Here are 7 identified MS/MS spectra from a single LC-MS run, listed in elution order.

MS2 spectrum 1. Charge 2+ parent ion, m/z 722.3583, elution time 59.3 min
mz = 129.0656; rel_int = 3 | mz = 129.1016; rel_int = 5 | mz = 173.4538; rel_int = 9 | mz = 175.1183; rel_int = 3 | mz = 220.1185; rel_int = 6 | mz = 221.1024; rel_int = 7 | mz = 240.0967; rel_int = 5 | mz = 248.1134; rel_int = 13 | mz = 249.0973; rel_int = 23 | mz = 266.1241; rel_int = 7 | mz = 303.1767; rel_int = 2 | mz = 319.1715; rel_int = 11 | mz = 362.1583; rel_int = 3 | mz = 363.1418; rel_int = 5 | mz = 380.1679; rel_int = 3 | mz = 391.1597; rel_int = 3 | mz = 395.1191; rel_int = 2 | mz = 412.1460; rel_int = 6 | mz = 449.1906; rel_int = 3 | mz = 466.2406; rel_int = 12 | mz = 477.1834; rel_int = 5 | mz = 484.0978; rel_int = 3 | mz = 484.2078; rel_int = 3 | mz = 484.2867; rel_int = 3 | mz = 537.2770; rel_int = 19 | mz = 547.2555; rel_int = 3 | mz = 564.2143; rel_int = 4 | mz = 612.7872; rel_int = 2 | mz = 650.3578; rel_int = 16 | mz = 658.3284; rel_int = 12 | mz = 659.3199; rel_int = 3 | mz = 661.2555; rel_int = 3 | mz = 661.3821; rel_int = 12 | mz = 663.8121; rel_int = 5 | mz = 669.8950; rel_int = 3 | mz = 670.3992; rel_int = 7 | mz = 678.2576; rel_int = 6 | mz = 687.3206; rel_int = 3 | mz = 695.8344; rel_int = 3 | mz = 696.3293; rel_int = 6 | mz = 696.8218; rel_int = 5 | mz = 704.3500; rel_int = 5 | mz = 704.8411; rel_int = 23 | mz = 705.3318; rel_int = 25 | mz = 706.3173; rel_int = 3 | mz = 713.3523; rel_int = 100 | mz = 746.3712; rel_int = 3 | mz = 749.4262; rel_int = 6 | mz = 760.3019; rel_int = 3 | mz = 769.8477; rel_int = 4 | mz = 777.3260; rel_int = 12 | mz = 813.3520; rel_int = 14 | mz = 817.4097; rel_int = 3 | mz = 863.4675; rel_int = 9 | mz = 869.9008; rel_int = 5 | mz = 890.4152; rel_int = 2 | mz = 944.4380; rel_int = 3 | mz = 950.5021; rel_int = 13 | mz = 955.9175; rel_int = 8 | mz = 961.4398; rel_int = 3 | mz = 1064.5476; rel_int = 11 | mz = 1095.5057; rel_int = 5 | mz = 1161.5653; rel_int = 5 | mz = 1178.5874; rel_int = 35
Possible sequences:
#1 QHNNSNVLAFGSR 99%
Mods: none; Precursor mass error: +0.4 ppm; Bond coverage: 11 of 12; From protein: Ribose-5-phosphate isomerase B (rpiB, C0DB74); Residues: 97-109
Peak identities: 175.1183 -> y1+; 319.1715 -> y3+; 466.2406 -> y4+; 537.2770 -> y5+; 650.3578 -> y6+; 749.4262 -> y7+; 863.4675 -> y8+; 950.5021 -> y9+; 1064.5476 -> y10+; 1178.5874 -> y11+; 658.3284 -> y12++; 266.1241 -> b2+; 380.1679 -> b3+; 1161.5653 -> y11-NH3+; 248.1134 -> b2-H2O+; 249.0973 -> b2-NH3+; 362.1583 -> b3-H2O+; 363.1418 -> b3-NH3+; 477.1834 -> b4-NH3+; 564.2143 -> b5-NH3+; 678.2576 -> b6-NH3+; 777.3260 -> b7-NH3+; 890.4152 -> b8-NH3+; 961.4398 -> b9-NH3+; 713.3523 -> parent-H2O++

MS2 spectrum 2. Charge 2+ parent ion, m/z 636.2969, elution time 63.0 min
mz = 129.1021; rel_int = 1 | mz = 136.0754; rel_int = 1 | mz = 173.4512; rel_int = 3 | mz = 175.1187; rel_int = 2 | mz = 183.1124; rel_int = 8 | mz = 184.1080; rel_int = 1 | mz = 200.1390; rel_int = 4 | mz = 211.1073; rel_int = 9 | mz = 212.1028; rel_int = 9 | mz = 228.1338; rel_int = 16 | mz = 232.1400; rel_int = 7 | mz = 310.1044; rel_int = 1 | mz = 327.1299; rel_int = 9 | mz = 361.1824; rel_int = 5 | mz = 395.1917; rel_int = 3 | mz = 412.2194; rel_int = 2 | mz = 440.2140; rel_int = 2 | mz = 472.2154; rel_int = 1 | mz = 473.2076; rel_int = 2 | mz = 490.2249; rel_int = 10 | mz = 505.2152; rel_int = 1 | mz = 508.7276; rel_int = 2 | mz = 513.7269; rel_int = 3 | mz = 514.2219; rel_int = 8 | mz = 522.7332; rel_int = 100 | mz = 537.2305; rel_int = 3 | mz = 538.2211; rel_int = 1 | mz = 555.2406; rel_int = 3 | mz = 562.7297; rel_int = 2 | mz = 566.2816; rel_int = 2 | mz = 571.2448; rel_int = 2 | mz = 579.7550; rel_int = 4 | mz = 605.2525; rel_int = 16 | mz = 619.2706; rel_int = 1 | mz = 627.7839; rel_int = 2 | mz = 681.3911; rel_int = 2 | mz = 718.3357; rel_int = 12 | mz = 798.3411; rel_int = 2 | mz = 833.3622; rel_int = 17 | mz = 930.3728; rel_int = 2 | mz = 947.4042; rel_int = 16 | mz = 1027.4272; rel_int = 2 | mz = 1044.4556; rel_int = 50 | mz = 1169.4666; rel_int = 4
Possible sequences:
#1 LNPNDLDEEGR 99%
Mods: none; Precursor mass error: +0.2 ppm; Bond coverage: 10 of 10
Peak identities: 175.1187 -> y1+; 232.1400 -> y2+; 361.1824 -> y3+; 490.2249 -> y4+; 605.2525 -> y5+; 718.3357 -> y6+; 833.3622 -> y7+; 947.4042 -> y8+; 1044.4556 -> y9+; 522.7332 -> y9++; 579.7550 -> y10++; 228.1338 -> b2+; 472.2154 -> y4-H2O+; 930.3728 -> y8-NH3+; 1027.4272 -> y9-NH3+; 513.7269 -> y9-H2O++; 514.2219 -> y9-NH3++; 571.2448 -> y10-NH3++; 211.1073 -> b2-NH3+; 537.2305 -> b5-NH3+; 200.1390 -> a2+; 627.7839 -> parent-NH3++; 184.1080 -> internal NP-CO; 212.1028 -> internal NP; 327.1299 -> internal PND; 440.2140 -> internal PNDL; 555.2406 -> internal PNDLD

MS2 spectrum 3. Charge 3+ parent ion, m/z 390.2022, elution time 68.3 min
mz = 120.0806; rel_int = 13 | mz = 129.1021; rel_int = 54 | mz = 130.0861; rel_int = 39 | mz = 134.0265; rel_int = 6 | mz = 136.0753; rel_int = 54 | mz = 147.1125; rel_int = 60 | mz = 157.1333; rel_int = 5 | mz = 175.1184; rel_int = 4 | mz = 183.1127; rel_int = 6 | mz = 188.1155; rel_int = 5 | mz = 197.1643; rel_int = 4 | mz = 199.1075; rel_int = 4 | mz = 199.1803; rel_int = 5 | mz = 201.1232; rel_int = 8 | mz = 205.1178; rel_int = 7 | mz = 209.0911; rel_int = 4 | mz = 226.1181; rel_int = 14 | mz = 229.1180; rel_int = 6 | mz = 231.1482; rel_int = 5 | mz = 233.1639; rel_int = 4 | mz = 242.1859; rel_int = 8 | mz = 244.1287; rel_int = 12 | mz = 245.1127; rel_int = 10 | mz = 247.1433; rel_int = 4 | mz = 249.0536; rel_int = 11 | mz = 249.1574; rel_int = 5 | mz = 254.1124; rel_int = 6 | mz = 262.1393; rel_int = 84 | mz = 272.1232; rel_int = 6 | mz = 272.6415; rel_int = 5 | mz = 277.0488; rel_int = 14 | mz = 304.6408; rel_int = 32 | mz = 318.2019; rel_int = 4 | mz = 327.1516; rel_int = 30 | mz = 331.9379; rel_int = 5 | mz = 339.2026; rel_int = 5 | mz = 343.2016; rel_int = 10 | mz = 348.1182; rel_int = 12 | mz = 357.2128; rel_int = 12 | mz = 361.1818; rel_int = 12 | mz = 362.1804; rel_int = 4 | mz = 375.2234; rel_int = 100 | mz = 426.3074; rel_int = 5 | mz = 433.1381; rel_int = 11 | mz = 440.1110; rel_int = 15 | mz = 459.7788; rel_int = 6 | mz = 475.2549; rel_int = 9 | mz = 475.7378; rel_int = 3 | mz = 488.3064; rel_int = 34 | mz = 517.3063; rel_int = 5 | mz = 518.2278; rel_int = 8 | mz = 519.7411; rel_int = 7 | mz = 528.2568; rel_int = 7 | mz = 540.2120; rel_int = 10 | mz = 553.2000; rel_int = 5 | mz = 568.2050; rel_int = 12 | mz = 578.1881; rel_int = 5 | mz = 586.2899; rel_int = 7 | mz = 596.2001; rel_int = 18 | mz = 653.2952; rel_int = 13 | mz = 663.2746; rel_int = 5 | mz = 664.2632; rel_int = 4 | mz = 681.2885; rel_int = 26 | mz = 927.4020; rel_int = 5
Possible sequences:
#1 LKDC[+58.0055]YILDK 90%
Peak identities: 147.1125 -> y1+; 262.1393 -> y2+; 375.2234 -> y3+; 188.1155 -> y3++; 488.3064 -> y4+; 528.2568 -> y8++; 242.1859 -> b2+; 357.2128 -> b3+; 518.2278 -> b4+; 681.2885 -> b5+; 129.1021 -> y1-H2O+; 130.0861 -> y1-NH3+; 244.1287 -> y2-H2O+; 245.1127 -> y2-NH3+; 519.7411 -> y8-NH3++; 339.2026 -> b3-H2O+; 663.2746 -> b5-H2O+; 664.2632 -> b5-NH3+; 653.2952 -> a5+; 201.1232 -> internal LD-CO; 229.1180 -> internal LD; 249.0536 -> internal DC[+58.0055]-CO; 277.0488 -> internal DC[+58.0055]; 440.1110 -> internal DC[+58.0055]Y; 568.2050 -> internal KDC[+58.0055]Y; 136.0753 -> Y immonium

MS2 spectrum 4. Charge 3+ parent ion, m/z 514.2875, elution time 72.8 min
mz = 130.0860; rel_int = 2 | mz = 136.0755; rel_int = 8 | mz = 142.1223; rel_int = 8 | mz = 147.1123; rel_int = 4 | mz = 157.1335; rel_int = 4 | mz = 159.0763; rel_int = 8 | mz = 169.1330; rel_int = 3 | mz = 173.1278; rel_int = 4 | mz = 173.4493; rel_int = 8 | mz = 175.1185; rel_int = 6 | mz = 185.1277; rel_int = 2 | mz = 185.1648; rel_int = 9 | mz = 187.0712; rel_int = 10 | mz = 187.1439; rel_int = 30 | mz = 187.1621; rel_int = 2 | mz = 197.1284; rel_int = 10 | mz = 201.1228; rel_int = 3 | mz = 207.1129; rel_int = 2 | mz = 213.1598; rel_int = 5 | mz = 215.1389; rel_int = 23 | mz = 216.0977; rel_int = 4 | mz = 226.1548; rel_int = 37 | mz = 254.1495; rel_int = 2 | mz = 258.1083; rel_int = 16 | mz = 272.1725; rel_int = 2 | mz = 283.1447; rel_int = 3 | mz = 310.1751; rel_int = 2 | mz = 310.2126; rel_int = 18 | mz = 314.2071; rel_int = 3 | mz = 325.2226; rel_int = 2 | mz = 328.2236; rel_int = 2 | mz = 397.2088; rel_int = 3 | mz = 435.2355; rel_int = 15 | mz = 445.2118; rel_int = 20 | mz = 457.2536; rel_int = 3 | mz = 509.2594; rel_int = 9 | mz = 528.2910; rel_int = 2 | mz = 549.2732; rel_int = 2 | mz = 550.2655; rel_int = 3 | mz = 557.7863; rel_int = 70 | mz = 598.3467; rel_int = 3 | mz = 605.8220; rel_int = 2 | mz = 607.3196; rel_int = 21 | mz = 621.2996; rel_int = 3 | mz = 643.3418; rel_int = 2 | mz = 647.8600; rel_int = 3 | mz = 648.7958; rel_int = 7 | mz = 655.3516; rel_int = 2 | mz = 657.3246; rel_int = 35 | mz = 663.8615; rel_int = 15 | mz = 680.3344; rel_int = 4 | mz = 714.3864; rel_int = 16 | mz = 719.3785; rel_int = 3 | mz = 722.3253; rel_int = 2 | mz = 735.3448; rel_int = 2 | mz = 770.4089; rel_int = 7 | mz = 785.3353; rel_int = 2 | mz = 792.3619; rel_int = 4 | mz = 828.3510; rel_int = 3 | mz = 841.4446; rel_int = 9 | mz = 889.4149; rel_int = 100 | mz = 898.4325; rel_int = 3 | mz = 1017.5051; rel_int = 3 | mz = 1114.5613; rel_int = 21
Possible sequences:
#1 ITLVPKPGNADYPR 99%
Mods: none; Precursor mass error: -0.2 ppm; Bond coverage: 13 of 13; From protein: ATP-dependent zinc metalloprotease FtsH (ftsH, C0CXD4); Residues: 72-85
Peak identities: 175.1185 -> y1+; 272.1725 -> y2+; 435.2355 -> y3+; 550.2655 -> y4+; 621.2996 -> y5+; 735.3448 -> y6+; 792.3619 -> y7+; 889.4149 -> y8+; 445.2118 -> y8++; 1017.5051 -> y9+; 509.2594 -> y9++; 1114.5613 -> y10+; 557.7863 -> y10++; 607.3196 -> y11++; 663.8615 -> y12++; 714.3864 -> y13++; 215.1389 -> b2+; 328.2236 -> b3+; 549.2732 -> y10-NH3++; 655.3516 -> y12-NH3++; 197.1284 -> b2-H2O+; 310.2126 -> b3-H2O+; 187.1439 -> a2+; 159.0763 -> internal AD-CO; 185.1648 -> internal LV-CO; 187.0712 -> internal AD; 213.1598 -> internal LV; 226.1548 -> internal PK; 314.2071 -> internal TLV; 325.2226 -> internal VPK; 136.0755 -> Y immonium

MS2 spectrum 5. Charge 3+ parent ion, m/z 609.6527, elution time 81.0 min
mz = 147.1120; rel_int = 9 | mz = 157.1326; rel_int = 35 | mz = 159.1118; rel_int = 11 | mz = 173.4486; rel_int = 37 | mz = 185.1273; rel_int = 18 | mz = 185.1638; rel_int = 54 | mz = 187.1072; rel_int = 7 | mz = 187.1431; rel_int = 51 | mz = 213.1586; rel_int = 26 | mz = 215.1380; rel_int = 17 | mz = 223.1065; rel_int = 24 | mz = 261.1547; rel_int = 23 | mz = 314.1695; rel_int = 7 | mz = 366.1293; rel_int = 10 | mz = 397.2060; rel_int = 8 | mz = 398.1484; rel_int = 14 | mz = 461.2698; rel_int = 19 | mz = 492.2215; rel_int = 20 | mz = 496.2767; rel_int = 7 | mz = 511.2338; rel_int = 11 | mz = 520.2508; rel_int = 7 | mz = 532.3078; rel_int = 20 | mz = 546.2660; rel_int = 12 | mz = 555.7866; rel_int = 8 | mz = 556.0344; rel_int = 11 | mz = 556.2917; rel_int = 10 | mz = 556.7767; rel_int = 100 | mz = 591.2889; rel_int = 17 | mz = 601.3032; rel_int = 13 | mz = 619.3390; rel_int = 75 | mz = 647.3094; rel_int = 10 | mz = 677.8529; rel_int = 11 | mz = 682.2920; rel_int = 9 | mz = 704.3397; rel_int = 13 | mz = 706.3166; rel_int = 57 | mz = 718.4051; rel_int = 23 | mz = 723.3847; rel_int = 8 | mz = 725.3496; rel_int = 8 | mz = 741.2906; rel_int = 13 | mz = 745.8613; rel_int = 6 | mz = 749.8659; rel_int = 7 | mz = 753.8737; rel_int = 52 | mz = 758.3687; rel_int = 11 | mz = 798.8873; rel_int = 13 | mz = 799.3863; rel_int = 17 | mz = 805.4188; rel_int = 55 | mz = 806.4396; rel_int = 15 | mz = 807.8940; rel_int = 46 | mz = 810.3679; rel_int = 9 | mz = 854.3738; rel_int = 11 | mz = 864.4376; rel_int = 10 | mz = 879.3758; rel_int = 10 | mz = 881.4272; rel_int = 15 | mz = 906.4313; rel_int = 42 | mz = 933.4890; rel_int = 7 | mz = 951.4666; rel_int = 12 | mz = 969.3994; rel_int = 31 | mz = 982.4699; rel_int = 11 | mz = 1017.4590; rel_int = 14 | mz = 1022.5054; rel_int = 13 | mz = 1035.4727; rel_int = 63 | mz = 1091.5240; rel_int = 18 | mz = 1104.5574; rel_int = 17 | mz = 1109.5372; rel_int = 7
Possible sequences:
#1 VIVC[+58.0055]HLGNGASVSASIGGK 90%
Peak identities: 147.1120 -> y1+; 261.1547 -> y3+; 461.2698 -> y5+; 532.3078 -> y6+; 619.3390 -> y7+; 718.4051 -> y8+; 933.4890 -> y11+; 1104.5574 -> y13+; 677.8529 -> y15++; 758.3687 -> y16++; 807.8940 -> y17++; 864.4376 -> y18++; 213.1586 -> b2+; 723.3847 -> b6+; 951.4666 -> b9+; 1022.5054 -> b10+; 1109.5372 -> b11+; 187.1072 -> y2-NH3+; 798.8873 -> y17-H2O++; 799.3863 -> y17-NH3++; 1091.5240 -> b11-H2O+; 546.2660 -> b11-H2O++; 185.1638 -> a2+; 398.1484 -> internal VC[+58.0055]H; 511.2338 -> internal IVC[+58.0055]H

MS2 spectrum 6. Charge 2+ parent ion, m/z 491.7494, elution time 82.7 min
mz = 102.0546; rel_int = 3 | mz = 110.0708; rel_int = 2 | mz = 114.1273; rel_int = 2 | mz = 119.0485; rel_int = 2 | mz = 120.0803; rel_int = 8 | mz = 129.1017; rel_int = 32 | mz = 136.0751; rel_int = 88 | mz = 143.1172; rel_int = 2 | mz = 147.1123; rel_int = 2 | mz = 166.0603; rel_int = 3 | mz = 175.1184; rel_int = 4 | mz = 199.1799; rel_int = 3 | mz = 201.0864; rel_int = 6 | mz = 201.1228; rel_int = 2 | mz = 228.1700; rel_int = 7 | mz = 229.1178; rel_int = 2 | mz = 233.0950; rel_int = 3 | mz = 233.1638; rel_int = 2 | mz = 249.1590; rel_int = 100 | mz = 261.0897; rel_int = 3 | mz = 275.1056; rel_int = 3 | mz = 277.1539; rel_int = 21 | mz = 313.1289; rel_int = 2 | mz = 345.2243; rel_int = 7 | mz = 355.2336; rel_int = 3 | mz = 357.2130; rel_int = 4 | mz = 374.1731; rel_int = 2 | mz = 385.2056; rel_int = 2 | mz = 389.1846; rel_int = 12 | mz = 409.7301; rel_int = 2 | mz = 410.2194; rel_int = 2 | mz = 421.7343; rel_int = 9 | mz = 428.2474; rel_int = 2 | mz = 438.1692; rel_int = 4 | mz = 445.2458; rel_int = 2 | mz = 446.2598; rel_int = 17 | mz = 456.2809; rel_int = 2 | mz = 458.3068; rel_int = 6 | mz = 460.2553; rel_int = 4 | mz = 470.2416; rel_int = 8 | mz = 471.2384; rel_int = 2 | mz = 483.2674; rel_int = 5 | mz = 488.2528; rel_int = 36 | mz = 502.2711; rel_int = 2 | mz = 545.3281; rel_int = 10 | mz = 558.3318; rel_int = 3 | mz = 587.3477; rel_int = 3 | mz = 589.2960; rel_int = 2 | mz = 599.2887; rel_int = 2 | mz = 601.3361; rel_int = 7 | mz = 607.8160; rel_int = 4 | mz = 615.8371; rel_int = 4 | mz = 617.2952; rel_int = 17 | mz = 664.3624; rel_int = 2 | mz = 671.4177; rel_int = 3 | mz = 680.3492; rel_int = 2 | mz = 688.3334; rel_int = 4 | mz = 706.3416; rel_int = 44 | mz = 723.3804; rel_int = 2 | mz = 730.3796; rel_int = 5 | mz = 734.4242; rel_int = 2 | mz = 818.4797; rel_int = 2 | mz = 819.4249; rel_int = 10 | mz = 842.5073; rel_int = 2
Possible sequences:
#1 YLC[+58.0055]VKVEA 90%
From protein: Small ribosomal subunit protein bS6 (rpsF, A0A3E2VCA1); Residues: 88-95
Peak identities: 446.2598 -> y4+; 545.3281 -> y5+; 706.3416 -> y6+; 819.4249 -> y7+; 410.2194 -> y7++; 277.1539 -> b2+; 438.1692 -> b3+; 201.0864 -> y2-H2O+; 428.2474 -> y4-H2O+; 688.3334 -> y6-H2O+; 249.1590 -> a2+; 201.1228 -> internal VE-CO; 228.1700 -> internal VK; 229.1178 -> internal VE; 233.0950 -> internal C[+58.0055]V-CO; 261.0897 -> internal C[+58.0055]V; 275.1056 -> internal LC[+58.0055]; 357.2130 -> internal KVE; 374.1731 -> internal LC[+58.0055]V; 389.1846 -> internal C[+58.0055]VK; 456.2809 -> internal VKVE; 488.2528 -> internal C[+58.0055]VKV; 502.2711 -> internal LC[+58.0055]VK; 102.0546 -> E immonium; 136.0751 -> Y immonium

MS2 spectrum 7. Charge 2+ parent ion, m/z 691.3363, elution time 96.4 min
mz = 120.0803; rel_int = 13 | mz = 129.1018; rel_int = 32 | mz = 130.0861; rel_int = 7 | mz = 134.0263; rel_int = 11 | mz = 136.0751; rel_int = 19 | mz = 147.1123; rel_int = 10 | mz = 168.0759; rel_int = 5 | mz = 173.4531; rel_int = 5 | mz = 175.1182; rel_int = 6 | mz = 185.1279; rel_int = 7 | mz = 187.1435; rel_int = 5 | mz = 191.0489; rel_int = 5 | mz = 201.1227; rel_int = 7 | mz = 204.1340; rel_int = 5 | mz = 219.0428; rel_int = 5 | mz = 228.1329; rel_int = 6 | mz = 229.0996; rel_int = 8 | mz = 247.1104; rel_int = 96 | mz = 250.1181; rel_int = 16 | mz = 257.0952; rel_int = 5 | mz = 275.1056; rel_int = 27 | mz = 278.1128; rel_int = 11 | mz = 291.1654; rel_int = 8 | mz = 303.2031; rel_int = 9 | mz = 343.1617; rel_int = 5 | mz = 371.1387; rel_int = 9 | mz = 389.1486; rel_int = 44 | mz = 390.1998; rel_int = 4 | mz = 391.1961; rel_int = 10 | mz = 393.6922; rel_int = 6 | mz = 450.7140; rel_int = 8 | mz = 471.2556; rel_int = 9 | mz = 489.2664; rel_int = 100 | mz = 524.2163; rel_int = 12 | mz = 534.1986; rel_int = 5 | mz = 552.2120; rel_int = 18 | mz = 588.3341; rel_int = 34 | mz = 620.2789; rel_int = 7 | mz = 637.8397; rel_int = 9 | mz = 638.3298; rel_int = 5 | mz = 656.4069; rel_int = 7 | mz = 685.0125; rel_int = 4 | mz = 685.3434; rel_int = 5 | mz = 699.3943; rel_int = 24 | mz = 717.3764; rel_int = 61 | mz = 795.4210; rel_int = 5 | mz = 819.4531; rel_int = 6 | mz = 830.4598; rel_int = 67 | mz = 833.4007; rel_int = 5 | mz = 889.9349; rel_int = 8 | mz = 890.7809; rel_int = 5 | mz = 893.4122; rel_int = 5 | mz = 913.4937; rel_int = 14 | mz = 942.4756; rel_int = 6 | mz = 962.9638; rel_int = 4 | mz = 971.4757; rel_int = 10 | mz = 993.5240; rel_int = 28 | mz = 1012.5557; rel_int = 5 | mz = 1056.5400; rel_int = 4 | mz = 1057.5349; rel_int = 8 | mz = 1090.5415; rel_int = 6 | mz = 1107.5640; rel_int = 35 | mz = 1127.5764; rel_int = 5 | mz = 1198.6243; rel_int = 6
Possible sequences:
#1 C[+58.0055]INYLEVPTSGK 90%
Peak identities: 147.1123 -> y1+; 204.1340 -> y2+; 291.1654 -> y3+; 489.2664 -> y5+; 588.3341 -> y6+; 717.3764 -> y7+; 830.4598 -> y8+; 993.5240 -> y9+; 1107.5640 -> y10+; 275.1056 -> b2+; 389.1486 -> b3+; 552.2120 -> b4+; 893.4122 -> b7+; 129.1018 -> y1-H2O+; 130.0861 -> y1-NH3+; 471.2556 -> y5-H2O+; 1090.5415 -> y10-NH3+; 257.0952 -> b2-H2O+; 371.1387 -> b3-H2O+; 534.1986 -> b4-H2O+; 134.0263 -> a1+; 247.1104 -> a2+; 524.2163 -> a4+; 228.1329 -> internal IN; 250.1181 -> internal NY-CO; 278.1128 -> internal NY; 343.1617 -> internal PTSG; 391.1961 -> internal INY; 136.0751 -> Y immonium

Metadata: Anaerobic cultures treated 4 h with 50 µM urolithin M6 or DMSO; cells pelleted, PBS-washed, sonicated in Tris/NaCl lysis buffer with protease inhibitors; soluble proteins analysed by untargeted LC-MS/MS on an Orbitrap Fusion. Conditions of this sample: material: cell lysate; treatment: vehicle (DMSO); time: 4 h. Digestion protease: trypsin. Acquisition instrument: Orbitrap Fusion.